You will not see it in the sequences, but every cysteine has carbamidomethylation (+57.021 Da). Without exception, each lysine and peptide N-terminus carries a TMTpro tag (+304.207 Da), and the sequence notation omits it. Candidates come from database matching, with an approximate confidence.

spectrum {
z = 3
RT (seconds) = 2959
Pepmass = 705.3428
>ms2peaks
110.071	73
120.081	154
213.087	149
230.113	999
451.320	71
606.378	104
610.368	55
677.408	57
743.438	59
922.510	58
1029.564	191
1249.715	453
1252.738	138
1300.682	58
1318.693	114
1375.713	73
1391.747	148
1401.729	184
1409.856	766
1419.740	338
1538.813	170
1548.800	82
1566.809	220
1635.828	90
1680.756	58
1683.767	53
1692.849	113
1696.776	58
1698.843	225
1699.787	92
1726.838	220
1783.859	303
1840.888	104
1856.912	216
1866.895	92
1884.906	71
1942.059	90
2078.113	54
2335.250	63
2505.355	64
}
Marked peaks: F immonium at 120.081; y2-NH3 at 213.087; y2 at 230.113; b4-NH3 at 743.438; b7 at 1029.564; b10-H2O at 1300.682; b10 at 1318.693; a11 at 1391.747; b11-H2O at 1401.729; b11 at 1419.740; a12 at 1538.813; b12-H2O at 1548.800; b12 at 1566.809; y16 at 1680.756; a13 at 1698.843; b13 at 1726.838; b14 at 1783.859; a15 at 1856.912; b15-H2O at 1866.895; b15 at 1884.906
Possible identities:
1. EGLRPGDTTSTFCGTPN, probability 0.99
Mods: only the fixed ones; Theoretical neutral mass: 2113.0071 Da; Precursor error: -0.2 ppm; Backbone bonds with an ion: 8 of 16; Termini: one end was not made by the enzyme; Residues whose order the peaks leave open: G2-D7, T8-S10, P16-N17

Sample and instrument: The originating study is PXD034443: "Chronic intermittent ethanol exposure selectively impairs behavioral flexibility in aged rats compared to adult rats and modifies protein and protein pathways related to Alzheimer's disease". Sampled organism(s): Rattus norvegicus. The sample: material: hippocampus; time: aged (70 weeks old at start); tmt mix: ethanol gavage and water gavage rats; fraction: 17. Enzyme: trypsin. Measurements were performed with Q Exactive HF as the instrument.